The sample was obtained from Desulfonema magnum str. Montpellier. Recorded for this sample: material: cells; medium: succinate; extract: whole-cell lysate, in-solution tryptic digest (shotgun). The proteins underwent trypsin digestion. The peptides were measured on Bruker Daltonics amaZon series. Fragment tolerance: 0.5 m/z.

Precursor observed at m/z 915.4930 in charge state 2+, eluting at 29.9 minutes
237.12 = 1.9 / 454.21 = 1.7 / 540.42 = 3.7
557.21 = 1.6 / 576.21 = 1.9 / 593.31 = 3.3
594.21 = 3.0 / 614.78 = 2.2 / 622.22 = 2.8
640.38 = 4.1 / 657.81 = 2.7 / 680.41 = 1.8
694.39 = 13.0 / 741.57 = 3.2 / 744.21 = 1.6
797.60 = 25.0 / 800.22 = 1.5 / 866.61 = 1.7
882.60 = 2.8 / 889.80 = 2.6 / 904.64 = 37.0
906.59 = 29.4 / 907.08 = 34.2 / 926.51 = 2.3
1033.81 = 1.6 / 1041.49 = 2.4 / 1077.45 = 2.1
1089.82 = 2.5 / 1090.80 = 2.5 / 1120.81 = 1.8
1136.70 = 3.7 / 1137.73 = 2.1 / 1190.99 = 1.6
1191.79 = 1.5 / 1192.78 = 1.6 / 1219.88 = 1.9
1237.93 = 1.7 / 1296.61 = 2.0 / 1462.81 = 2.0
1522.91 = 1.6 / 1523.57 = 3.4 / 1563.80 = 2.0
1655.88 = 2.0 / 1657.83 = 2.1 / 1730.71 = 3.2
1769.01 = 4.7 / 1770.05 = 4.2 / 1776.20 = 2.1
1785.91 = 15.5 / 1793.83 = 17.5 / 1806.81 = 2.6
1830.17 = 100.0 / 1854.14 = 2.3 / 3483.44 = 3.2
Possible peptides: {"VHASSGTTGKPITGPYTR": "99%"}
Modifications: none; Molecular formula: C79H128N24O26; Precursor mass error: +15.4 ppm; Intensity explained: 36%; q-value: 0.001; From protein: Phenylacetate-coenzyme A ligase (dnm_055680, A0A975BPV6); Protein positions: 87-104; Taxon: Desulfonema magnum; Order taken from the database: S4-T7, G9-K10, P11-I12, G14-T17
Peaks accounted for: 237.12 (b2) | 593.31 (y5) | 622.22 (b7-H2O) | 640.38 (b7) | 694.39 (y6) | 741.57 (b8) | 797.60 (y16++) | 904.64 (y8) | 906.59 (p-H2O++) | 926.51 (b10) | 1089.82 (y10) | 1136.70 (b12) | 1137.73 (b12 isotope) | 1522.91 (y15) | 1655.88 (b17) | 1730.71 (y17)